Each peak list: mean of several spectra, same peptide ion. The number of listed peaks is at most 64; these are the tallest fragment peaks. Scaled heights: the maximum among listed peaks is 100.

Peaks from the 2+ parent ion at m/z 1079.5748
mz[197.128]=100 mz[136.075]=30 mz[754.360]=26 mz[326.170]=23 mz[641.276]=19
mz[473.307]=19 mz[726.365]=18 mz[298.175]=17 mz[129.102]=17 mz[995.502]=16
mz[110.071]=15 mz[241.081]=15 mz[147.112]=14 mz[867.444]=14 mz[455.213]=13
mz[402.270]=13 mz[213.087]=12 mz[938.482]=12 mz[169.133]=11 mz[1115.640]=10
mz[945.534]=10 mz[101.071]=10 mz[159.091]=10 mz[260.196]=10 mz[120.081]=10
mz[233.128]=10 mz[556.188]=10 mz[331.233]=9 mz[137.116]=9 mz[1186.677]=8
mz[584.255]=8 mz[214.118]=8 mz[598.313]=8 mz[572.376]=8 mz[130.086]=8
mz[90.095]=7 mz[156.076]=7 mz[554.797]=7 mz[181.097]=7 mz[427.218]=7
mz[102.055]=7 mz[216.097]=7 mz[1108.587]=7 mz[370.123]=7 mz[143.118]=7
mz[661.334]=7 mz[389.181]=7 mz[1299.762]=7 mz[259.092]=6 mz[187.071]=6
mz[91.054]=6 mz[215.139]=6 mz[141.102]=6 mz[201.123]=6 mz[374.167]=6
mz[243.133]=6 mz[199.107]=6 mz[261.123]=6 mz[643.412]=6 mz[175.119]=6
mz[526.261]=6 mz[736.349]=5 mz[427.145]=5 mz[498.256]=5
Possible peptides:
#1 LM(+57.02)EEEGILAGISSGAAVAAALK (less likely)
#2 LMEE(+57.02)EGILAGISSGAAVAAALK (less likely)
#3 LMEEE(+57.02)GILAGISSGAAVAAALK (less likely)
#4 (+57.02)-LMEEEGILAGISSGAAVAAALK (less likely)
The doubt is over which residue is modified.
Source protein: Cysteine synthase A (cysK, P0ABK5)
Peak annotations, assuming the first: 147.112 y1, 260.196 y2, 331.233 y3, 402.270 y4, 473.307 y5, 572.376 y6, 643.412 y7, 945.534 y11, 1115.640 y13, 1186.677 y14, 1299.762 y15, 129.102 y1-H2O, 130.086 y1-NH3, 102.055 Imm-E

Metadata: In terms of species, the sample is from Escherichia coli. Precursors were fragmented using HCD.